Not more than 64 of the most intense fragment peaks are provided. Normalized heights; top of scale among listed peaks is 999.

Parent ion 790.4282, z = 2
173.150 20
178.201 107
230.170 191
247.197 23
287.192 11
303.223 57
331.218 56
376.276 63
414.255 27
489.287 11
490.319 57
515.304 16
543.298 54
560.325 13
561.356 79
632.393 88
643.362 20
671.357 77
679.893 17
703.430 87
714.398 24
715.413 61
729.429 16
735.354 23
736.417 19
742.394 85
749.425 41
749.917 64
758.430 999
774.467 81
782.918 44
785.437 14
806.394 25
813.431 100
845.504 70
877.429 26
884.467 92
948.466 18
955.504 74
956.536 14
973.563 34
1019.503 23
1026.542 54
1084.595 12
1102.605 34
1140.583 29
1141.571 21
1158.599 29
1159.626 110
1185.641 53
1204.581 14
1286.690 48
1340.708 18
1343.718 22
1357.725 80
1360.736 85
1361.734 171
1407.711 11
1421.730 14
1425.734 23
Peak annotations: 230.170 whole tag, 303.223 a1, 331.218 b1, 376.276 y1, 414.255 b2-CH4SO, 490.319 y2, 543.298 y9-NH3^2, 561.356 y3, 632.393 y4, 671.357 b4-CH4SO, 703.430 y5, 735.354 b4, 742.394 b5-CH4SO, 758.430 parent-CH4SO^2, 774.467 y6, 806.394 b5, 813.431 b6-CH4SO, 845.504 y7, 877.429 b6, 884.467 b7-CH4SO, 948.466 b7, 955.504 b8-CH4SO, 956.536 y8-NH3, 973.563 y8, 1019.503 b8, 1026.542 b9-CH4SO, 1084.595 y9-H2O, 1102.605 y9, 1140.583 b10-CH4SO, 1185.641 y10-CH4SO, 1204.581 b10
Rank 1: (tmt)-TM(ox)EQAAAAANK(tmt) (near certain, 99%)
PTMs: a TMT 6/10/11-plex tag on the N-terminus, oxidation on M2 and a TMT 6/10/11-plex tag on K11 | Calculated monoisotopic mass: 1578.8441 Da | Backbone bonds with an ion: 10 of 10 | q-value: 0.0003 | Protein: U2 small nuclear ribonucleoprotein B'' (Snrpb2, Q9CQI7) | Position in protein: 112-122 | Organism: Mus musculus | Neutral mass: 1578.842 Da

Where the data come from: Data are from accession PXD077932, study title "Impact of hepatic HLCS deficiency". The sample analysed here came from Mus musculus. Conditions of this sample: run type: fraction series; material: liver; genotype: Hlcs floxed; time: 24 h fasted; tmt mix: eGFP-injected control and iCre-injected Hlcs liver knockout; fraction: 17. Enzyme used for proteolysis: trypsin. Recorded with HCD fragmentation (instrument: Orbitrap Fusion Lumos).